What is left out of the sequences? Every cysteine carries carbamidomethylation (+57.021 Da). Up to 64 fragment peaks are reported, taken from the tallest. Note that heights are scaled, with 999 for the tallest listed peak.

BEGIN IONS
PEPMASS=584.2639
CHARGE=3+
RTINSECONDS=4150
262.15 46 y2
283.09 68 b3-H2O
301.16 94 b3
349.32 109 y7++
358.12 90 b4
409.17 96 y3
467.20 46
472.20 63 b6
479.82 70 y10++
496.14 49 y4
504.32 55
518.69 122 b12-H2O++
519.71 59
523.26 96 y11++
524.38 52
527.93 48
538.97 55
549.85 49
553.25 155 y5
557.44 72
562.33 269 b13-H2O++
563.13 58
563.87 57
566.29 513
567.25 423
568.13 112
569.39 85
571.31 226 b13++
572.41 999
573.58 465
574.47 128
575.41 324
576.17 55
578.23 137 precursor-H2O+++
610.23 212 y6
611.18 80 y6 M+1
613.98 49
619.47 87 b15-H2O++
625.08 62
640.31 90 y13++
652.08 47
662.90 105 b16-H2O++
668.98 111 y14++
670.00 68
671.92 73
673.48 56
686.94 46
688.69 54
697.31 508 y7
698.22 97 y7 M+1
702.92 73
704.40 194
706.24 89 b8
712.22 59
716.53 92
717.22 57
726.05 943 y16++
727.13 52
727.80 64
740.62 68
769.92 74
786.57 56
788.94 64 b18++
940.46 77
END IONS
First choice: [+43.0058]-GSLGGGFSSGGFSGGSFSR (confidence 80%)
Precursor neutral mass: 1749.770 Da

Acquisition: Sample origin: Homo sapiens. Experimental condition: strain: HEK293; material: cells; genotype: stable BZW2 expression; extract: anti-FLAG immunoprecipitation. The digesting enzyme was trypsin. Data were collected with CID fragmentation on Orbitrap Fusion. Expect fragment mass errors of up to 0.5 m/z.